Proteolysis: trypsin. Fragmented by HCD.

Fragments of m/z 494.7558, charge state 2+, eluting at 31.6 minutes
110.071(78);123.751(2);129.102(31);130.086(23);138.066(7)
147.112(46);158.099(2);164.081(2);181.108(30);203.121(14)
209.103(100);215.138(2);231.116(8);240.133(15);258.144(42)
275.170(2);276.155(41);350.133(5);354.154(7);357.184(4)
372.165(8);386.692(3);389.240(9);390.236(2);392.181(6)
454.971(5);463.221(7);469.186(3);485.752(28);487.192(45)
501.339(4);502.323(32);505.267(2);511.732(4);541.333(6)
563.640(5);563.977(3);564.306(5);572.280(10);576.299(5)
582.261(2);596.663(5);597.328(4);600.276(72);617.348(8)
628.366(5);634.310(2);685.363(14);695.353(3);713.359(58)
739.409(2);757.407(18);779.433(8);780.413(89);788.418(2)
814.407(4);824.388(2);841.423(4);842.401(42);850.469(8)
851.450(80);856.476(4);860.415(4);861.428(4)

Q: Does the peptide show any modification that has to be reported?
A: Reportable modification: yes; deamidation on Q7.

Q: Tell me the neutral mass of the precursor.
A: 987.497 Da, the result of (m/z minus 1.00728) times 2.

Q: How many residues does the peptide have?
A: Residue count: 8.

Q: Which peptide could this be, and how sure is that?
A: HAYDLIQ[Deamidated]K - firm, 99%

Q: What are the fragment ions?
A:
m/z 147.112: y1
m/z 276.155: y2
m/z 389.240: y3
m/z 502.323: y4
m/z 617.348: y5
m/z 780.413: y6
m/z 851.450: y7
m/z 209.103: b2
m/z 372.165: b3
m/z 487.192: b4
m/z 600.276: b5
m/z 713.359: b6
m/z 357.184: b6++
m/z 842.401: b7
m/z 129.102: y1-H2O
m/z 130.086: y1-NH3
m/z 258.144: y2-H2O
m/z 354.154: b3-H2O
m/z 469.186: b4-H2O
m/z 582.261: b5-H2O
m/z 695.353: b6-H2O
m/z 824.388: b7-H2O
m/z 181.108: a2
m/z 572.280: a5
m/z 685.363: a6
m/z 814.407: a7
m/z 485.752: parent-H2O++
m/z 350.133: AYD internal
m/z 392.181: YDL internal
m/z 463.221: AYDL internal
m/z 505.267: YDLI internal
m/z 110.071: immonium H